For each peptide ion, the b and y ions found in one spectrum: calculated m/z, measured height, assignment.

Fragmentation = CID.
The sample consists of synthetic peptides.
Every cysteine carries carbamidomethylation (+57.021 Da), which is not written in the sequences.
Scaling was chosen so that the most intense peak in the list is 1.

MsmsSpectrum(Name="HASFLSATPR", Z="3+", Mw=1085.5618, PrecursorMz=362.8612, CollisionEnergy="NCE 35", mass=[222.632, 266.148, 272.172, 278.648, 322.164, 322.690, 373.219, 408.206, 443.204, 444.257, 531.289, 556.288, 643.320], abundance=[0.13, 0.93, 0.33, 0.80, 0.60, 0.27, 0.80, 0.40, 1.00, 0.73, 0.80, 0.93, 0.13], ion=["y4++", "y5++", "y2+", "b5++", "b6++", "y6++", "y3+", "b8++", "b4+", "y4+", "y5+", "b5+", "b6+"])

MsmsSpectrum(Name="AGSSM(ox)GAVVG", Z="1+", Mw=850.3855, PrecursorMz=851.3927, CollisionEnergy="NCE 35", mass=[345.213, 450.165, 507.187, 549.270, 578.224, 636.302, 677.292, 723.334, 776.361, 780.356], abundance=[0.01, 0.03, 0.02, 0.07, 0.08, 0.03, 0.57, 0.03, 1.00, 0.04], ion=["y4+", "b5+", "b6+", "y6+", "b7+", "y7+", "b8+", "y8+", "b9+", "y9+"])

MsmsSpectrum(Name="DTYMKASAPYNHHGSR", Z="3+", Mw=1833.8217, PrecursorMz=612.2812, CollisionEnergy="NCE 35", mass=[175.119, 217.082, 228.619, 262.151, 297.149, 319.172, 320.144, 354.170, 355.663, 380.145, 399.179, 434.697, 435.702, 456.231, 483.223, 484.228, 511.186, 519.747, 563.263, 564.755, 593.290, 598.781, 621.777, 639.281, 662.829, 690.306, 707.333, 710.318, 728.349, 758.836, 787.346, 797.350, 809.881, 830.862, 860.405, 868.387, 870.397, 967.449, 1038.486, 1125.518, 1128.503, 1196.556, 1242.546], abundance=[0.04, 0.04, 0.06, 0.06, 0.09, 0.20, 0.04, 0.07, 0.04, 0.23, 0.01, 0.04, 0.06, 0.64, 0.09, 0.57, 0.26, 0.37, 0.74, 0.09, 0.51, 0.96, 0.04, 0.06, 1.00, 0.19, 0.29, 0.20, 0.71, 0.10, 0.21, 0.19, 0.27, 0.09, 0.03, 0.21, 0.13, 0.19, 0.03, 0.03, 0.03, 0.01, 0.04], ion=["y1+", "b2+", "y4++", "y2+", "y5++", "y3+", "b5++", "y6++", "b6++", "b3+", "b7++", "b8++", "y7++", "y4+", "b9++", "y8++", "b4+", "y9++", "y10++", "b10++", "y5+", "y11++", "b11++", "b5+", "y12++", "b12++", "y6+", "b6+", "y13++", "b13++", "b14++", "b7+", "y14++", "b15++", "y15++", "b8+", "y7+", "y8+", "y9+", "y10+", "b10+", "y11+", "b11+"])

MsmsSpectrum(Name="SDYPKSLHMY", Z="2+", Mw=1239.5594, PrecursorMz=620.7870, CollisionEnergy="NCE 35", mass=[203.066, 313.122, 366.130, 389.699, 438.226, 450.181, 463.182, 464.730, 519.758, 530.250, 563.265, 577.271, 591.277, 650.297, 678.309, 778.392, 791.393, 875.444, 928.452, 1038.508], abundance=[0.02, 0.24, 0.09, 0.09, 0.20, 0.11, 0.04, 1.00, 0.98, 0.60, 0.24, 0.33, 0.09, 0.16, 0.07, 0.42, 0.24, 0.71, 0.53, 0.04], ion=["b2+", "y2+", "b3+", "y6++", "y7++", "y3+", "b4+", "b8++", "y8++", "b9++", "y4+", "y9++", "b5+", "y5+", "b6+", "y6+", "b7+", "y7+", "b8+", "y8+"])

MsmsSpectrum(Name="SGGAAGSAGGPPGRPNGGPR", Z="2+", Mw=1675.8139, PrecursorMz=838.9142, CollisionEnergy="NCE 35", mass=[272.172, 273.119, 329.193, 344.156, 386.215, 401.178, 488.210, 500.258, 502.773, 531.284, 540.763, 559.794, 595.313, 597.310, 616.269, 638.829, 646.311, 667.340, 673.290, 674.821, 703.332, 738.377, 751.858, 753.411, 766.887, 795.398, 810.433, 907.486, 924.417, 1004.538, 1080.518, 1118.581, 1189.619, 1276.651, 1291.614, 1348.635, 1404.709, 1405.657, 1502.709], abundance=[0.02, 0.01, 0.08, 0.04, 0.11, 0.02, 0.22, 0.01, 0.22, 0.06, 0.11, 0.15, 0.11, 1.00, 0.02, 0.12, 0.09, 0.19, 0.05, 0.40, 0.20, 0.27, 0.10, 0.02, 0.16, 0.09, 0.04, 0.05, 0.02, 0.20, 0.76, 0.05, 0.11, 0.02, 0.15, 0.20, 0.02, 0.18, 0.15], ion=["y2+", "b4+", "y3+", "b5+", "y4+", "b6+", "b7+", "y5+", "y10++", "y11++", "b14++", "y12++", "y13++", "y6+", "b9+", "y14++", "b16++", "y15++", "b10+", "b17++", "b18++", "y17++", "b19++", "y7+", "y18++", "y19++", "y8+", "y9+", "b13+", "y10+", "b14+", "y12+", "y13+", "y14+", "b16+", "b17+", "y16+", "b18+", "b19+"])

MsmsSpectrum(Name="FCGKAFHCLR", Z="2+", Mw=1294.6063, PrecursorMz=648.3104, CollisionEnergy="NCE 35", mass=[288.203, 308.106, 356.168, 365.128, 366.684, 402.203, 448.234, 466.250, 493.223, 494.761, 504.713, 561.255, 564.260, 574.776, 585.293, 711.328, 732.361, 803.398, 848.387, 931.493, 988.515, 1008.418, 1121.502, 1148.545], abundance=[0.08, 0.16, 0.04, 0.08, 0.02, 0.02, 0.24, 0.16, 0.14, 0.45, 0.08, 0.16, 0.22, 0.27, 0.59, 0.18, 0.49, 1.00, 0.20, 0.08, 0.39, 0.04, 0.18, 0.04], ion=["y2+", "b2+", "b6++", "b3+", "y5++", "y6++", "y3+", "y7++", "b4+", "y8++", "b8++", "b9++", "b5+", "y9++", "y4+", "b6+", "y5+", "y6+", "b7+", "y7+", "y8+", "b8+", "b9+", "y9+"])

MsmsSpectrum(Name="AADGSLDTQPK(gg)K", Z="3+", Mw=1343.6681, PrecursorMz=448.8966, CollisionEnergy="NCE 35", mass=[143.081, 243.655, 258.108, 358.208, 402.162, 415.722, 472.264, 486.303, 515.246, 544.291, 601.804, 614.362, 630.273, 637.323, 715.410, 731.321], abundance=[0.05, 0.04, 0.02, 0.03, 0.02, 0.02, 0.03, 0.26, 0.03, 0.07, 1.00, 0.01, 0.04, 0.08, 0.01, 0.01], ion=["b2+", "y3++", "b3+", "y5++", "b5+", "y6++", "y7++", "y3+", "b6+", "y9++", "y10++", "y4+", "b7+", "y11++", "y5+", "b8+"])

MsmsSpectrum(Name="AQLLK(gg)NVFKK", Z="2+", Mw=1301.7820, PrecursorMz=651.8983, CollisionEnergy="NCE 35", mass=[200.103, 275.208, 313.187, 318.197, 422.276, 426.271, 439.266, 441.264, 495.808, 521.345, 552.350, 578.846, 616.380, 635.388, 668.409, 782.452, 877.525, 881.520, 990.609, 1028.589, 1103.693, 1156.684], abundance=[0.18, 0.12, 0.36, 0.02, 0.20, 0.05, 0.03, 0.07, 0.13, 0.11, 1.00, 0.02, 0.33, 0.49, 0.14, 0.06, 0.65, 0.26, 0.56, 0.28, 0.49, 0.18], ion=["b2+", "y2+", "b3+", "y5++", "y3+", "b4+", "y6++", "b7++", "y7++", "y4+", "y8++", "b9++", "y9++", "y5+", "b5+", "b6+", "y6+", "b7+", "y7+", "b8+", "y8+", "b9+"])

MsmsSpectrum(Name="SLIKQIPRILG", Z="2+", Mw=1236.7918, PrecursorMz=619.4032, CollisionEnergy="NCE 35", mass=[201.123, 278.184, 285.684, 314.207, 390.753, 398.756, 442.302, 458.309, 462.803, 468.803, 519.345, 525.345, 555.361, 570.361, 575.887, 581.887, 668.445, 683.445, 780.498, 796.504, 924.599, 936.599, 1037.683, 1049.683], abundance=[0.06, 0.01, 0.01, 0.08, 0.01, 0.02, 0.06, 0.05, 0.33, 0.09, 0.34, 0.26, 0.72, 0.22, 0.43, 1.00, 0.42, 0.21, 0.06, 0.88, 0.28, 0.02, 0.07, 0.03], ion=["b2+", "y5++", "b5++", "b3+", "b7++", "y7++", "b4+", "y4+", "y8++", "b8++", "y9++", "b9++", "y5+", "b5+", "y10++", "b10++", "y6+", "b6+", "b7+", "y7+", "y8+", "b8+", "y9+", "b9+"])